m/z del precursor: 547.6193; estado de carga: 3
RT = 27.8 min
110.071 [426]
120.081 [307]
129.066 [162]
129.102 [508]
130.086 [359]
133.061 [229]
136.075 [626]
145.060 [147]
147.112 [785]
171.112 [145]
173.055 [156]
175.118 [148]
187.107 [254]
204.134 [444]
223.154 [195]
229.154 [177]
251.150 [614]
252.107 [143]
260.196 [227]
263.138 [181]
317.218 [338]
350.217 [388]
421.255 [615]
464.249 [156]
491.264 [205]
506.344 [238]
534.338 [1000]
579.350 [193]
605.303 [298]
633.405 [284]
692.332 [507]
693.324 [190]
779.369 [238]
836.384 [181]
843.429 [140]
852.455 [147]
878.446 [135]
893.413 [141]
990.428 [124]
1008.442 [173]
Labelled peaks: H immonium (110.071), y1-H2O (129.102), y1-NH3 (130.086), int. GS (145.060), y1 (147.112), int. VA (171.112), int. DG (173.055), a2 (223.154), b2 (251.150), y2 (260.196), b3 (350.217), b4 (421.255), y4 (491.264), a5 (506.344), b5 (534.338), y5 (605.303), b6 (633.405), y6 (692.332), y7 (779.369), y8 (836.384), y9 (893.413), y10-H2O (990.428), y10 (1008.442)
ID: LHVALVDGGSSNC[Carbamidomethyl]ALK
Chance of being right: 99%
Could also be: n/a
Mods: carbamidomethylation on C13 | Backbone bonds with an ion: 13 of 15 | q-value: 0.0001 | Measured neutral mass: 1639.836 Da

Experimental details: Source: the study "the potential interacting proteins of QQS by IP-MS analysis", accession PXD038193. Sample source (organism): Arabidopsis thaliana. The sample: material: anthers; time: flower stage 12-15; genotype: QQS overexpression (35S:QQS-Flag); extract: anti-FLAG immunoprecipitation. Protein cleavage by trypsin. Tandem mass spectra were obtained on LTQ by means of HCD fragmentation.